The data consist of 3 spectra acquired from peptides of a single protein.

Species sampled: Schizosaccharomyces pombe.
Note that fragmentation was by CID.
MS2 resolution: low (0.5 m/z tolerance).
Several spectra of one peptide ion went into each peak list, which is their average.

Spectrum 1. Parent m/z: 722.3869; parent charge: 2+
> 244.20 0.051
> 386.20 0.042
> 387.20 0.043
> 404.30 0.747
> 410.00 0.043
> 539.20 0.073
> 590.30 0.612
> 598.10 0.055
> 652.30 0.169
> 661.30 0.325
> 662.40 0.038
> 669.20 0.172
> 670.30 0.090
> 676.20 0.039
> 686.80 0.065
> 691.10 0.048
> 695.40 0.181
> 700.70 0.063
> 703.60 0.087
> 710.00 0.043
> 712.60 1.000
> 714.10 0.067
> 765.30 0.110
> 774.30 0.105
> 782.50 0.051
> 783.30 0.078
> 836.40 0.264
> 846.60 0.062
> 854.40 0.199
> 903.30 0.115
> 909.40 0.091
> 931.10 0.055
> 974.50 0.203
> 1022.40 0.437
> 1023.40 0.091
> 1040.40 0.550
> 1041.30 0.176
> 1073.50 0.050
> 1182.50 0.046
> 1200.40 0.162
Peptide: LSVAVAELAWC(cam)PK
Confidence in the match: 99%
Annotation: {"244.20": "y2", "404.30": "y3", "590.30": "y4", "661.30": "y5", "774.30": "y6", "903.30": "y7", "974.50": "y8", "1073.50": "y9", "783.30": "b8", "854.40": "b9", "1040.40": "b10", "1200.40": "b11", "386.20": "y3-H2O", "387.20": "y3-NH3", "652.30": "b7-H2O", "765.30": "b8-H2O", "836.40": "b9-H2O", "1022.40": "b10-H2O", "1182.50": "b11-H2O", "662.40": "y5+i", "1023.40": "b10-H2O+i", "1041.30": "b10+i"}

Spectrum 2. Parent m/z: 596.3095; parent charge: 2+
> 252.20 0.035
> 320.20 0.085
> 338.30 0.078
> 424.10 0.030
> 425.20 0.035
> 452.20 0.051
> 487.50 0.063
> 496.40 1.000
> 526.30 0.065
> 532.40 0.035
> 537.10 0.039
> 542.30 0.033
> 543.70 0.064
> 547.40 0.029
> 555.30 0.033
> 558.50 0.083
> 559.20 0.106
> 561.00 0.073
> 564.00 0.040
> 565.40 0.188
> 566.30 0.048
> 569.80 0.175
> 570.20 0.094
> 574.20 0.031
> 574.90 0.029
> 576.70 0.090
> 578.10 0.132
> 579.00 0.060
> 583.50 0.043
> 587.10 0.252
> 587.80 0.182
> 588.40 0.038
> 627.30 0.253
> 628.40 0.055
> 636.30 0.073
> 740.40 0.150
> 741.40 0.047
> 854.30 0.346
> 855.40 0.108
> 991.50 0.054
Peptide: SIHNITTSYR
Confidence in the match: 99%
Annotation: {"425.20": "y3", "526.30": "y4", "627.30": "y5", "740.40": "y6", "854.30": "y7", "991.50": "y8", "496.40": "y8(2+)", "452.20": "b4", "565.40": "b5", "547.40": "b5-H2O", "424.10": "a4", "320.20": "b3-H2O or y2-H2O", "587.10": "p-H2O(2+)", "566.30": "b5+i", "628.40": "y5+i", "741.40": "y6+i", "855.40": "y7+i"}

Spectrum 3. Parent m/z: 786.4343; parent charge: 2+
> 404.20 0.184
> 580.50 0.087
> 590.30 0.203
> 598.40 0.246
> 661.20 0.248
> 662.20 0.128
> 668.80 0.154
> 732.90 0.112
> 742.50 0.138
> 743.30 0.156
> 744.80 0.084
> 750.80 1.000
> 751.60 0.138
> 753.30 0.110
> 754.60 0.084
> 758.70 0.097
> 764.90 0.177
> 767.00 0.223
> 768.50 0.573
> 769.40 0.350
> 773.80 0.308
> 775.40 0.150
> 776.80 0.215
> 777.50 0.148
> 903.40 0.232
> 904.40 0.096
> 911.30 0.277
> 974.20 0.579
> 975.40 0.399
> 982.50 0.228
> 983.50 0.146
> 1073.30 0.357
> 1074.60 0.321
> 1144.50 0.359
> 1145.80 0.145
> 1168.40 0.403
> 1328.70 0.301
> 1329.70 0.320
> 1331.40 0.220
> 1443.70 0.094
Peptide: KLSVAVAELAWC(cam)PK
Confidence in the match: 99%
Annotation: {"404.20": "y3", "590.30": "y4", "661.20": "y5", "903.40": "y7", "974.20": "y8", "1073.30": "y9", "1144.50": "y10", "1443.70": "y13", "598.40": "b6", "911.30": "b9", "982.50": "b10", "1168.40": "b11", "1328.70": "b12", "580.50": "b6-H2O", "777.50": "p-H2O(2+)", "662.20": "y5+i", "904.40": "y7+i", "983.50": "b10+i"}

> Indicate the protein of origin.
Oxalate--CoA ligase (pcs60, O74976).

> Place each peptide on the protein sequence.
KLSVAVAELAWCPK (122-135), LSVAVAELAWCPK (123-135), SIHNITTSYR (189-198).

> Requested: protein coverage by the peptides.
covered=24; length=512 residues; coverage=5%